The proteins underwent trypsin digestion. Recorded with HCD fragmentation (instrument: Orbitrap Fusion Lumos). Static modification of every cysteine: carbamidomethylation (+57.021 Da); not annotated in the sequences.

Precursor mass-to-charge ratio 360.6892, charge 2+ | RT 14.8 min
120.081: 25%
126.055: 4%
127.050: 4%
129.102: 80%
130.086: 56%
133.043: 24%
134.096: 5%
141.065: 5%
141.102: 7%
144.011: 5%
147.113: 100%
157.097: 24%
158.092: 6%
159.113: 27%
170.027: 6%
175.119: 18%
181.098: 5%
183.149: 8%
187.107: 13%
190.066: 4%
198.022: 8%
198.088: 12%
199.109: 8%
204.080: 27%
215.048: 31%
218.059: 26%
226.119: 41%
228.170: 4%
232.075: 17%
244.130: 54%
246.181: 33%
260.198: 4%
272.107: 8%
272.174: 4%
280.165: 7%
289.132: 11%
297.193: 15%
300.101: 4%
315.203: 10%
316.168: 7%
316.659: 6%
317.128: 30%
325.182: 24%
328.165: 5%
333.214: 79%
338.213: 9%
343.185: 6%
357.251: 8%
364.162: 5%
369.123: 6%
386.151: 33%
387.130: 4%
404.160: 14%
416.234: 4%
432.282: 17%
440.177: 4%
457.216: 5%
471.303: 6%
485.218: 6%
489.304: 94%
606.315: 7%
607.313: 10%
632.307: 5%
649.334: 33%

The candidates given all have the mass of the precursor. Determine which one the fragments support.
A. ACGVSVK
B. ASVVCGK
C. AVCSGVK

Selected: A, ACGVSVK. How many b and y ions match? 7 for A, 3 for B and 3 for C.

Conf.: 99%
Identified fragments:
* 129.102 = y1-H2O
* 130.086 = y1-NH3
* 133.043 = imm. C(cam)
* 147.113 = y1
* 157.097 = int(GV)
* 159.113 = int(VS-CO)
* 187.107 = int(VS)
* 190.066 = int(CG-CO)
* 204.080 = a2
* 218.059 = int(CG)
* 226.119 = int(GVS-H2O)
* 228.170 = y2-H2O
* 232.075 = b2
* 244.130 = int(GVS)
* 246.181 = y2
* 315.203 = y3-H2O
* 316.168 = y6-H2O^2
* 316.659 = y6-NH3^2
* 317.128 = int(CGV)
* 333.214 = y3
* 404.160 = int(CGVS)
* 432.282 = y4
* 489.304 = y5
* 632.307 = y6-NH3
* 649.334 = y6